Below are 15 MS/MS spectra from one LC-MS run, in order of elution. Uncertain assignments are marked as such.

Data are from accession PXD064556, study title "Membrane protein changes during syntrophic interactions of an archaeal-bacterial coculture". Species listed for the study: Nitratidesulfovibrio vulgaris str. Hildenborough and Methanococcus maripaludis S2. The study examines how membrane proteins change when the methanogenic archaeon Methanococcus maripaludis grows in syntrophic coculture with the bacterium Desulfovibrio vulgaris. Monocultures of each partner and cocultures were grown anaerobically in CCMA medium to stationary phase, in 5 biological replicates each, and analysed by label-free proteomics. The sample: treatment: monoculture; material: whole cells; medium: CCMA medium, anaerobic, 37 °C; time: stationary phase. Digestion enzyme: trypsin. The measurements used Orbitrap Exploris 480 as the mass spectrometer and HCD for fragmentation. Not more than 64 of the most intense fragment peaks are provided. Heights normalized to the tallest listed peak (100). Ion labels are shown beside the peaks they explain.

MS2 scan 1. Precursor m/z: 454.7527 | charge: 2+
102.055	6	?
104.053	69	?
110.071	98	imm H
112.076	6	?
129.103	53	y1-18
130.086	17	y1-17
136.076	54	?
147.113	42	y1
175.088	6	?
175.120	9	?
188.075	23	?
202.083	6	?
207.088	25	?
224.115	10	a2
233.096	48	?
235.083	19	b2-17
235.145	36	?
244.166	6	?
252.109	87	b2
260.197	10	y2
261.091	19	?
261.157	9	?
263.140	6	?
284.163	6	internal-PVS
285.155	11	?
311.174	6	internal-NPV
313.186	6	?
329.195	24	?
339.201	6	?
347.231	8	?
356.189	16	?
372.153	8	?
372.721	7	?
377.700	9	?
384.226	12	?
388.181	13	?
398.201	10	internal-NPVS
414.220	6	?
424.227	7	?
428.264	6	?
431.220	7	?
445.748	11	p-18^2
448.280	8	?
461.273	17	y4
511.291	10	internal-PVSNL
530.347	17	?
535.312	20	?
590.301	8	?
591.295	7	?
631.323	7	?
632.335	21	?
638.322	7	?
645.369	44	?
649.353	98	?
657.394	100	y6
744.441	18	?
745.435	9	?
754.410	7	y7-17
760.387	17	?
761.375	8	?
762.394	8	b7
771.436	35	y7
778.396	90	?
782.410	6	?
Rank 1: HNPVSNLK
Certainty: secure
Other contenders: n/a
Precursor mass error: +3.6 ppm
From protein: 5'-deoxyadenosine deaminase (dadD, Q6LX61)
Cleavage: one end was not made by the enzyme

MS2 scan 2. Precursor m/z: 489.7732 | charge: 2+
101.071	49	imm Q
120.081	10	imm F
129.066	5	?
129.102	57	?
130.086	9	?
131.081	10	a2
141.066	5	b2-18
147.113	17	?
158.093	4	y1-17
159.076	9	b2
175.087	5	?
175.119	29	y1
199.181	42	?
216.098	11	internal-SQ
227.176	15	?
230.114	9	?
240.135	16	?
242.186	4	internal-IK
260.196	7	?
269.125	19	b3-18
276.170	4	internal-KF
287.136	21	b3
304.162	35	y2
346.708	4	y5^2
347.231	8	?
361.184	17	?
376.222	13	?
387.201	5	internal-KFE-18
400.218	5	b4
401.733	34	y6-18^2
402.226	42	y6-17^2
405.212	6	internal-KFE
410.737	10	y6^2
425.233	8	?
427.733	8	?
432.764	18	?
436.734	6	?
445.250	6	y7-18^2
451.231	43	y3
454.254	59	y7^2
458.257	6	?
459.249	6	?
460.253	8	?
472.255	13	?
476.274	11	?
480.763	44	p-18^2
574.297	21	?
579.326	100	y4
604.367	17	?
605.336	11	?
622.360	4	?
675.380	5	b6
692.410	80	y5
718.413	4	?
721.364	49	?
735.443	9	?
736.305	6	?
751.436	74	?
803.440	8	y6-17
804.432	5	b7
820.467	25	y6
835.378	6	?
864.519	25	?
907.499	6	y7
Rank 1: ASQIKFER
Certainty: secure
Other contenders: n/a
Precursor mass error: +2.5 ppm
From protein: Phosphoribosylformylglycinamidine cyclo-ligase (purM, Q6LXU3)
Cleavage: one end was not made by the enzyme

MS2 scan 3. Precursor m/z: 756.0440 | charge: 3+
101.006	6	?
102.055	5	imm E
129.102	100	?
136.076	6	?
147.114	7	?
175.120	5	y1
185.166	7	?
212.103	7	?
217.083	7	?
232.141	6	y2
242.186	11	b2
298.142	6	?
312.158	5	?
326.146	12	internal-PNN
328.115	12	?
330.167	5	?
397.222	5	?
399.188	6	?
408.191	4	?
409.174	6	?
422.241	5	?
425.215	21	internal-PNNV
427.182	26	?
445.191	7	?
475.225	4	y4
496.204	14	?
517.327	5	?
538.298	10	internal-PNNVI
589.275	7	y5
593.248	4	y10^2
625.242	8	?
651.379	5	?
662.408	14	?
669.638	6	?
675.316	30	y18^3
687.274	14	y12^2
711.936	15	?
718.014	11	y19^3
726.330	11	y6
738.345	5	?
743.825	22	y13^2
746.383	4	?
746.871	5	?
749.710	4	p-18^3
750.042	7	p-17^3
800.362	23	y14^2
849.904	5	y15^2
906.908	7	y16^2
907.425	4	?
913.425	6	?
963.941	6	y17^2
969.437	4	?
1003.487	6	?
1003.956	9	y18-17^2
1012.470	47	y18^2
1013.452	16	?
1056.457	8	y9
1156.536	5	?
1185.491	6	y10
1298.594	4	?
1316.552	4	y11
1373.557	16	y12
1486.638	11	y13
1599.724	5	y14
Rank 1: IKPNNVILGMENSEHNNEGR with an M+1 precursor
Certainty: secure
Other contenders: n/a
From protein: Exonuclease III (exoA, Q6LYH9)

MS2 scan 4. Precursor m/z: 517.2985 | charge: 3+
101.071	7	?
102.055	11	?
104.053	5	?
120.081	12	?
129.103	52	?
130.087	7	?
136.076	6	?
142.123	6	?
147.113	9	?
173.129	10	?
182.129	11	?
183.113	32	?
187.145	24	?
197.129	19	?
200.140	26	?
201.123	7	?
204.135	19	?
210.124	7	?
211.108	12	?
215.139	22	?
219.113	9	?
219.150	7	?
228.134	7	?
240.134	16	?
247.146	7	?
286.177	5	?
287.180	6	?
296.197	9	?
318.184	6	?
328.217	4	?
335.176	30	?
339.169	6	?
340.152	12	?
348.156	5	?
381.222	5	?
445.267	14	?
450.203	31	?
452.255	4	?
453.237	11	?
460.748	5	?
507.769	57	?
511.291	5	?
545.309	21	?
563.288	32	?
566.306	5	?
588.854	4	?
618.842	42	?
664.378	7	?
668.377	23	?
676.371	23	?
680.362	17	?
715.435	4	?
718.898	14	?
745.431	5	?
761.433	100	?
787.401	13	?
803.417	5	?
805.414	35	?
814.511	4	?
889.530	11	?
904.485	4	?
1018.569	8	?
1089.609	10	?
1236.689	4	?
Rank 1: no confident match

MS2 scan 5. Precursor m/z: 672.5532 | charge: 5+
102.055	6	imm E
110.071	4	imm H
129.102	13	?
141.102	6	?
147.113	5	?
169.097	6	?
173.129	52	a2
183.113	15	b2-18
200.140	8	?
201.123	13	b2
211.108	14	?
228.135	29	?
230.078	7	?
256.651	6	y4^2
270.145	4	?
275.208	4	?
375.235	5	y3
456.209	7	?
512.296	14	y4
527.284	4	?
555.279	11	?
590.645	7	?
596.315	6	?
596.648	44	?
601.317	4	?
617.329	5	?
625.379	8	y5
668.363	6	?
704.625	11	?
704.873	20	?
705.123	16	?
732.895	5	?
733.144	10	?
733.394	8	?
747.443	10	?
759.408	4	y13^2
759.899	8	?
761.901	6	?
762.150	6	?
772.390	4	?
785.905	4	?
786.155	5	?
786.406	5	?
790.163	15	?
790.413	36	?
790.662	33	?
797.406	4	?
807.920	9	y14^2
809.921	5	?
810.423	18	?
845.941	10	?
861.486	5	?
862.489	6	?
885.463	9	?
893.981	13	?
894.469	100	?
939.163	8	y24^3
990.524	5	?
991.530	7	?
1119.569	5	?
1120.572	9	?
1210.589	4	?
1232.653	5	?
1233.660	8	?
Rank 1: TVNDIPERPEVMKPHPYGLTTDELLHISR with an M+1 precursor
Certainty: favoured
Other contenders: TVN[Deamidated]DIPERPEVMKPHPYGLTTDELLHISR (outside chance)
A deamidated peptide is hard to tell from a heavier isotope of the unmodified one.
From protein: Type 2 DNA topoisomerase 6 subunit B (top6B, Q6LYK2)

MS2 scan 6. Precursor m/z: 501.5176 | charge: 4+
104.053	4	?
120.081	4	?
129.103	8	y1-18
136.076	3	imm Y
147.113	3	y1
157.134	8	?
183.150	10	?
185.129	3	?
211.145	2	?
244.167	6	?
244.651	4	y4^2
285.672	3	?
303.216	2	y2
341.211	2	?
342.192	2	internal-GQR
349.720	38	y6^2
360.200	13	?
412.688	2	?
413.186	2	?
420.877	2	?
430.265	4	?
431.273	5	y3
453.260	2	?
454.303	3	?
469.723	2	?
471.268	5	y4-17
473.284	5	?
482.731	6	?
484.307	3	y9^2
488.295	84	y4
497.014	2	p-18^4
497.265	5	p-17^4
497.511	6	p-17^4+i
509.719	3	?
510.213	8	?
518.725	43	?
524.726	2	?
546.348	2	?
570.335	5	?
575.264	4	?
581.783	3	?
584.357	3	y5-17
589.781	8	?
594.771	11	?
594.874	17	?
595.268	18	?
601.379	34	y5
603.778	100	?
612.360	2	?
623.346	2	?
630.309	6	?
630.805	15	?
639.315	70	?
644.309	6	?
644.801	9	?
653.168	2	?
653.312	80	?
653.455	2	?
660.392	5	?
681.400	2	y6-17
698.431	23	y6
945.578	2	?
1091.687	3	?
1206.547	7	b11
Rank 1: QGIPLYNPDIGVPLGQRK, carrying a calcium ion in place of two protons (+37.947 Da) at an undetermined site
Certainty: uncertain
Other contenders: n/a

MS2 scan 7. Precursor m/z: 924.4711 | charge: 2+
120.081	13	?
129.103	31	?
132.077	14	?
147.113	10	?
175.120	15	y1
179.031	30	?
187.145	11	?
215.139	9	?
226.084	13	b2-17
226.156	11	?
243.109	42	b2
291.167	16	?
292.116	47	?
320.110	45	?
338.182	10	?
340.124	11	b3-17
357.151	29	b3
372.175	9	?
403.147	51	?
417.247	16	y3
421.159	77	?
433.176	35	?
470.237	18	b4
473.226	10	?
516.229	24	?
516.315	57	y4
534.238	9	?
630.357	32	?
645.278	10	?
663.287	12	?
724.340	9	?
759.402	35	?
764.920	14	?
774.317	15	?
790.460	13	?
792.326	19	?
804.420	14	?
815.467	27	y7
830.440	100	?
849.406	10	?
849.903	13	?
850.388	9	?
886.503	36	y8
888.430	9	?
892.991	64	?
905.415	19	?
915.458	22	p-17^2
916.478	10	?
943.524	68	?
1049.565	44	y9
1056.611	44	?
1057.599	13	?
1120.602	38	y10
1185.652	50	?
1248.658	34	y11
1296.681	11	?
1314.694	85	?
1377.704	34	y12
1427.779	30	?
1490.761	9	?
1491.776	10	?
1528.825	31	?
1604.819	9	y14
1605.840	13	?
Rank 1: NQNLEQAYAGELVLER with an M+1 precursor
Certainty: uncertain
Other contenders: NQNLEQAYAGEIVLER with an M+1 precursor (uncertain)
Leucine and isoleucine cannot be told apart here.

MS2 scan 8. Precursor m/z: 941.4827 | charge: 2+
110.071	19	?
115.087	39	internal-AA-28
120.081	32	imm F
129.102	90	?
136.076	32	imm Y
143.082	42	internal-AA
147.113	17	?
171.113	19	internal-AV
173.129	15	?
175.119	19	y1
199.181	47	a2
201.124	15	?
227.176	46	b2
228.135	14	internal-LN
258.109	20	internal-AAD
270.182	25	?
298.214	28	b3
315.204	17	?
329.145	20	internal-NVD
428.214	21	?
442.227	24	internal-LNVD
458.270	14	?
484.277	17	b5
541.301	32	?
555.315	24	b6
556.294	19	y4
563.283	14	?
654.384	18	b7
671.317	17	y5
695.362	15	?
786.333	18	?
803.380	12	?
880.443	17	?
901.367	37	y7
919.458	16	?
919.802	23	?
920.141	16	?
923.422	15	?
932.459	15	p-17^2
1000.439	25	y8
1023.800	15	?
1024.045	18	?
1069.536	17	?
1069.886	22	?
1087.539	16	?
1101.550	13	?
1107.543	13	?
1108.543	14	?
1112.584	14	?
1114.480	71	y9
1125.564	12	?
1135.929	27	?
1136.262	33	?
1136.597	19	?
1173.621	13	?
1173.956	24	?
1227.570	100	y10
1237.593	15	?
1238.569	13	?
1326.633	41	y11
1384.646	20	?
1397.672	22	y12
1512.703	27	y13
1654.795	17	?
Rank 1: IIAADAVLNVDDDAYFR with an M+1 precursor
Certainty: secure
Other contenders: n/a
From protein: Succinate-CoA ligase (ADP-forming), beta chain (sucC, Q6LY86)

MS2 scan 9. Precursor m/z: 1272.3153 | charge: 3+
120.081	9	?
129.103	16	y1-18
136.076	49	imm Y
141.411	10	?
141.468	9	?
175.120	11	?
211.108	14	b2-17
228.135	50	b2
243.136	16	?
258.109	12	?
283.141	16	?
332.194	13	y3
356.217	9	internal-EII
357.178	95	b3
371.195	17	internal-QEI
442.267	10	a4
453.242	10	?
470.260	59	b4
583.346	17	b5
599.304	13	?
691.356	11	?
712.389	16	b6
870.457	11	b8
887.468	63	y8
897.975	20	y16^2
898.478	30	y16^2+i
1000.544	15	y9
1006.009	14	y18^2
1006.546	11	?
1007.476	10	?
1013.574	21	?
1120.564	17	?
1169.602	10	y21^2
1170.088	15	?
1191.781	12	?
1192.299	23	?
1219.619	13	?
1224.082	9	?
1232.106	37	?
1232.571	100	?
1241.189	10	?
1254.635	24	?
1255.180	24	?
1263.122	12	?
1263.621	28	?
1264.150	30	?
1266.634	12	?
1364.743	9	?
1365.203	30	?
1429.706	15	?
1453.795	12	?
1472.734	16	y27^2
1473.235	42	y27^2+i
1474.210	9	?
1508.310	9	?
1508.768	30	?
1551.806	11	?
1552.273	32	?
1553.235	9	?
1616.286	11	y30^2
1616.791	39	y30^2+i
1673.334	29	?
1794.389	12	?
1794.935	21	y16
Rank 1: VQEIIESASEGYAVVEVSEPDEPVEKIPVMLDNAK with an M+1 precursor
Certainty: probable
Other contenders: n/a
From protein: A-type ATP synthase subunit I (atpI, Q6LYF2)

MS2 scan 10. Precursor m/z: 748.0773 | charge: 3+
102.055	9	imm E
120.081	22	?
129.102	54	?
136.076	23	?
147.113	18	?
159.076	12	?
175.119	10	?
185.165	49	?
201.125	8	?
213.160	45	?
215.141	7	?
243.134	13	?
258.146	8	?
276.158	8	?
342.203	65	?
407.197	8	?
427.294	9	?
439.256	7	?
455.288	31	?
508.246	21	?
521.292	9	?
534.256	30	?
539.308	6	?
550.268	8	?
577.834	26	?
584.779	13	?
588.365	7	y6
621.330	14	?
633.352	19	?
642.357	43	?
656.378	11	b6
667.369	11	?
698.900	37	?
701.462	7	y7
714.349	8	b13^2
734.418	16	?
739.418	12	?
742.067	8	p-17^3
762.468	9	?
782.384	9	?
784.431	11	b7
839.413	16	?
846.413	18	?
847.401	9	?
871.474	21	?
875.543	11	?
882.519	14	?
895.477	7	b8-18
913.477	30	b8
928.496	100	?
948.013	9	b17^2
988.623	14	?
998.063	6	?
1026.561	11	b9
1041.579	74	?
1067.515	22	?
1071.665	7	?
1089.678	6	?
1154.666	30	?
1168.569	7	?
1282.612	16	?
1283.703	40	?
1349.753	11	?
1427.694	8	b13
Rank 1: LRISADQELNDGDIIKIVSAA with an M+1 precursor
Certainty: probable
Other contenders: n/a
From protein: GTP1/OBG family:ATP/GTP-binding site motif A (P-loop):TGS domain (MMP1122, Q6LY69)

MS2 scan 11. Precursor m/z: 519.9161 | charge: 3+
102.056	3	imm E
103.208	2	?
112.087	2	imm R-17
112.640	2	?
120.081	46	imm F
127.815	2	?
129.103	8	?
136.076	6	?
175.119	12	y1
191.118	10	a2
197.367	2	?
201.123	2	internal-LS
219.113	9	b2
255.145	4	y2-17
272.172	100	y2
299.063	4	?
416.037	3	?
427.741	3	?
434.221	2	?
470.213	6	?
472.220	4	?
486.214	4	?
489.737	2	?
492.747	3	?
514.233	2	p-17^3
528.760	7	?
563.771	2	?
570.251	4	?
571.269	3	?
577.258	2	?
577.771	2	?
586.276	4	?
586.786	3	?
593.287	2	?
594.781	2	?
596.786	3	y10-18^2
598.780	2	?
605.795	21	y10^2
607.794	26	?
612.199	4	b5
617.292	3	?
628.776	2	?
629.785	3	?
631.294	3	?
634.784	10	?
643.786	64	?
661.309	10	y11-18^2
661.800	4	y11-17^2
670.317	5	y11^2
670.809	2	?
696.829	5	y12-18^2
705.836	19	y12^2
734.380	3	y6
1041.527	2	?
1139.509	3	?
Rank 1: FAEPEVLFLSDPR with a calcium ion in place of two protons (+37.947 Da); the site is not settled
Certainty: probable
Other contenders: n/a
From protein: Small ribosomal subunit protein uS2 (rps2, Q6LZG2)

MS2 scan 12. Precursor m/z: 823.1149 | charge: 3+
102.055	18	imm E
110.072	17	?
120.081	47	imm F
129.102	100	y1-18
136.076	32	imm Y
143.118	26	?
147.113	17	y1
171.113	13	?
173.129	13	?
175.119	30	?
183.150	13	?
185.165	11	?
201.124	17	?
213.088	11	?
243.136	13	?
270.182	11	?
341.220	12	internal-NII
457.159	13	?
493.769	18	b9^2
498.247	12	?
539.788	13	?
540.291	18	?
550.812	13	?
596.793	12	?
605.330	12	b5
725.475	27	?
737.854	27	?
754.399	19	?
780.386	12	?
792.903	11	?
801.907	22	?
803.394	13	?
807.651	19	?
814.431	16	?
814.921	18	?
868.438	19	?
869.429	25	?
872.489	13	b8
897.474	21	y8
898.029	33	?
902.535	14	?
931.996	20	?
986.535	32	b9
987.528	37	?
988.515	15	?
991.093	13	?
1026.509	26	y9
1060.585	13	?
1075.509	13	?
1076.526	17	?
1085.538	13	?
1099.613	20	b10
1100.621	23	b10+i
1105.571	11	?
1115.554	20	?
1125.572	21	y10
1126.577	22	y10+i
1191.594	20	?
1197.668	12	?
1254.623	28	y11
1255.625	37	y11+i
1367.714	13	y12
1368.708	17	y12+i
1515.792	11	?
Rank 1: FSLKEPIGNIIEVESDISGYKK with an M+1 precursor
Certainty: probable
Other contenders: n/a
From protein: Tungsten containing formylmethanofruran dehydrogenase subunit C-related protein (MMP0070, Q6M147)

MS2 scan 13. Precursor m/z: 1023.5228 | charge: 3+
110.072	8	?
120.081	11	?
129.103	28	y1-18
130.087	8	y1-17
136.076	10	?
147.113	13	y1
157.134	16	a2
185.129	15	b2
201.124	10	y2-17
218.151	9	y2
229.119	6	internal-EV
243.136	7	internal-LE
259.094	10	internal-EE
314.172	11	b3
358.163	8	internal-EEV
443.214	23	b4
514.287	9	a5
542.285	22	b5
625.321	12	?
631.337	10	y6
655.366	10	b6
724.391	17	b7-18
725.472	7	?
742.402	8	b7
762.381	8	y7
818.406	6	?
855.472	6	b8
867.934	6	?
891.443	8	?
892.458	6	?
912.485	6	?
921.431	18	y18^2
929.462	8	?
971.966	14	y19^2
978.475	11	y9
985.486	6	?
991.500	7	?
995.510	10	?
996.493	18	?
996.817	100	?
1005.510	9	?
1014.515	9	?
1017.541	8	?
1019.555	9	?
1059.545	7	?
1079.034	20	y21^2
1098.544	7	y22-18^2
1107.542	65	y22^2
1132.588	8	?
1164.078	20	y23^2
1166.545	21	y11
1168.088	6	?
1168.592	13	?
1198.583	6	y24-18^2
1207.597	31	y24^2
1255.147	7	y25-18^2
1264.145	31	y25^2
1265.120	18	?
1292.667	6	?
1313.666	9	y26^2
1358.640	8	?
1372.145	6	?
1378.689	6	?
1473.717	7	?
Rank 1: ALEEVLSLGLTTPDLGGTLSTSEMGQEVAK and a sodium ion in place of a proton (+21.982 Da), position not fixed by the fragments
Certainty: probable
Other contenders: n/a
From protein: 3-isopropylmalate dehydrogenase (leuB, Q6LZT4)

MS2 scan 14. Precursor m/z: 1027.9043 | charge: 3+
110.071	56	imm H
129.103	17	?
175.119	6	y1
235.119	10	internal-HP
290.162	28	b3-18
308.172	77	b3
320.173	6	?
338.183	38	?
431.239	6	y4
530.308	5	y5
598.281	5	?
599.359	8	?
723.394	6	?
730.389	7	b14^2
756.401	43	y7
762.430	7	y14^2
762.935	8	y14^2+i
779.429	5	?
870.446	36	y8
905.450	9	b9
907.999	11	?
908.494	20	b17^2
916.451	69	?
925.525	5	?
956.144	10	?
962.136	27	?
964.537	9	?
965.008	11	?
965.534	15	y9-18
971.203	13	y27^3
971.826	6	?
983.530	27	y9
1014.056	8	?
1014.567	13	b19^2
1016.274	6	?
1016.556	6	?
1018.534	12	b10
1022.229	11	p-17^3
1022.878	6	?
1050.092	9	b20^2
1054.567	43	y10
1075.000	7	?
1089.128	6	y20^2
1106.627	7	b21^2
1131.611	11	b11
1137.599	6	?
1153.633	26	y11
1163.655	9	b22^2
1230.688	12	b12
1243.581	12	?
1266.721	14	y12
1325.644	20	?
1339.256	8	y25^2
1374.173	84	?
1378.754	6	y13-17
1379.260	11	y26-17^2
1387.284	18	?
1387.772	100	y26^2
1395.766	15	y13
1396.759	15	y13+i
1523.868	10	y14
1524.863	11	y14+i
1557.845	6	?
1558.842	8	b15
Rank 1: GLHPSGLQDILVNN[Deamidated]VKELVALNPEVQGAR
Certainty: uncertain
Other contenders: GLHPSGLQDILVN[Deamidated]NVKELVALNPEVQGAR (uncertain)
These differ only in where the modification sits.
From protein: Large ribosomal subunit protein eL32 (rpl32e, Q6LXD6)

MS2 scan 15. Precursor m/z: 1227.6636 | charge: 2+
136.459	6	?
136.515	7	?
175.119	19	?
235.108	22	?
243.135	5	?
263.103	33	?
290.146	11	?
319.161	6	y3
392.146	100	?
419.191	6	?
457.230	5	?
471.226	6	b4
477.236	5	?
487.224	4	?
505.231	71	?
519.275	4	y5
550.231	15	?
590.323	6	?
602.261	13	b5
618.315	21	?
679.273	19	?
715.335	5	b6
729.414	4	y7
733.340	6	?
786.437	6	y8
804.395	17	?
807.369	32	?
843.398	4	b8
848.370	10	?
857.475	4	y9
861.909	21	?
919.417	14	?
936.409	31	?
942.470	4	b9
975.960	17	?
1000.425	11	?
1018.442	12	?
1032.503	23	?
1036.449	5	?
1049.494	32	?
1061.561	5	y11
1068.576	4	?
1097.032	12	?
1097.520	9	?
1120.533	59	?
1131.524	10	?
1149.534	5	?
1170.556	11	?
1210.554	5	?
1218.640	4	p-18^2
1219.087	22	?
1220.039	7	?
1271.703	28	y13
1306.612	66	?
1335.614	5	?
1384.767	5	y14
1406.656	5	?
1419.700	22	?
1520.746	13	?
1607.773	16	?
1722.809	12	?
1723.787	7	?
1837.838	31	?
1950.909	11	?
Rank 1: NIENMIGAVQIPLGFAGPISIN[Deamidated]GK
Certainty: uncertain
Other contenders: n/a